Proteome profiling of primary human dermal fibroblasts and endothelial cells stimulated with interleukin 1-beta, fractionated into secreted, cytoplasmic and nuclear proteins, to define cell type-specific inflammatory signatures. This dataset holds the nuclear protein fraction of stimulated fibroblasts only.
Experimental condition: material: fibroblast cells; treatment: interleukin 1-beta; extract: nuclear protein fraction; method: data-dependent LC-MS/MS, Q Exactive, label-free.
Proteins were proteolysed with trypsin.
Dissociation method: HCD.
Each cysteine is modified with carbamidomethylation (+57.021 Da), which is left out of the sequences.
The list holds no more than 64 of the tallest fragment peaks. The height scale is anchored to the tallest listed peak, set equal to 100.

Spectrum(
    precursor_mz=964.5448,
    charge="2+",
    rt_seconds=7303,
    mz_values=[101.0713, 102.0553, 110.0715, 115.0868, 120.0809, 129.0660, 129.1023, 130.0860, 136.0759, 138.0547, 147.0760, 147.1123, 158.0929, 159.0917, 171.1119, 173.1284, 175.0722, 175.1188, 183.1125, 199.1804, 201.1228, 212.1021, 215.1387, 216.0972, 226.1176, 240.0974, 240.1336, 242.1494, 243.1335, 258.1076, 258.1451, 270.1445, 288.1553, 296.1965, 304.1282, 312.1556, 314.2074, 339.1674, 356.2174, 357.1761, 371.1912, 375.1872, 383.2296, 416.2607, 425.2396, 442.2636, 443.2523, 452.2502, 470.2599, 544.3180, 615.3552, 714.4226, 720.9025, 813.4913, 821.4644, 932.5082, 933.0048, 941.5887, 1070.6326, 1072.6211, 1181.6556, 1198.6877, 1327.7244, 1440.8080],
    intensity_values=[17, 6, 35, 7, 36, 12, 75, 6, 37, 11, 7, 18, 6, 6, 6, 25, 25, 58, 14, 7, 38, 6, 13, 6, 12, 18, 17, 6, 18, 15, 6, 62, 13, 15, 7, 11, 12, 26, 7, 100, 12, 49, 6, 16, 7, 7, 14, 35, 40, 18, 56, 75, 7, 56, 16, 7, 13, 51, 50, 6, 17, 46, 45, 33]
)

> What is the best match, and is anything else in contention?
SSISILEQEKVVAQQIR - very high

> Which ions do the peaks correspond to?
- 175.1188: y1
- 416.2607: y3
- 544.3180: y4
- 615.3552: y5
- 714.4226: y6
- 813.4913: y7
- 941.5887: y8
- 1070.6326: y9
- 1198.6877: y10
- 1327.7244: y11
- 1440.8080: y12
- 720.9025: y12^2
- 175.0722: b2
- 288.1553: b3
- 375.1872: b4
- 158.0929: y1-NH3
- 1181.6556: y10-NH3
- 270.1445: b3-H2O
- 357.1761: b4-H2O
- 470.2599: b5-H2O
- 147.0760: a2
- 171.1119: internal-VA
- 173.1284: internal-SI-CO
- 183.1125: internal-SI-H2O
- 201.1228: internal-SI
- 215.1387: internal-LE-CO
- 240.0974: internal-EQ-H2O
- 240.1336: internal-EK-H2O
- 242.1494: internal-QI
- 243.1335: internal-LE
- 258.1076: internal-EQ
- 258.1451: internal-EK
- 296.1965: internal-ISI-H2O
- 314.2074: internal-ISI
- 356.2174: internal-ILE
- 371.1912: internal-LEQ
- 443.2523: internal-SILE
- 101.0713: immonium Q
- 102.0553: immonium E